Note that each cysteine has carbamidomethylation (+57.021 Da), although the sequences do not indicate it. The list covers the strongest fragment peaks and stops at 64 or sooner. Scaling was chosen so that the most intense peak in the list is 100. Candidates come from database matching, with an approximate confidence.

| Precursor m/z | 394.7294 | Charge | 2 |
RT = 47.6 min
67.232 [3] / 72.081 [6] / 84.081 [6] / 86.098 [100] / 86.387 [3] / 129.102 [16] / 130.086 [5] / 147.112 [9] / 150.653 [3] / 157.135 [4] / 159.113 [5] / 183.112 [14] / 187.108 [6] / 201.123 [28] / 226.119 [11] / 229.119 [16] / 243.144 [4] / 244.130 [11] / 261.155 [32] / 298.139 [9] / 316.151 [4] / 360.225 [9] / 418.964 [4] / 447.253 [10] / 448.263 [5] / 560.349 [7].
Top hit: LDISVNK (low, 60%) / TVDIVNK (low, 40%)
Neutral mass: 787.444 Da
Ion assignments for the first candidate: imm V at 72.081 | imm K-NH3 at 84.081 | imm L/I at 86.098 | y1-H2O+ at 129.102 | y1-NH3+ at 130.086 | y1+ at 147.112 | int SV-CO at 159.113 | int SV at 187.108 | a2+ at 201.123 | b2+ at 229.119 | y2-H2O+ at 243.144 | y2-NH3+ at 244.130 | y2+ at 261.155 | int DIS-H2O at 298.139 | int DIS at 316.151 | y3+ at 360.225 | y4+ at 447.253 | y5+ at 560.349

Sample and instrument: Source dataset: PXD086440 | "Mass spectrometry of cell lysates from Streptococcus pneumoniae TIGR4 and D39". Species listed for the study: Streptococcus pneumoniae TIGR4 and Streptococcus pneumoniae D39. Digestion of the proteins employed trypsin. Spectrometer: Q Exactive HF.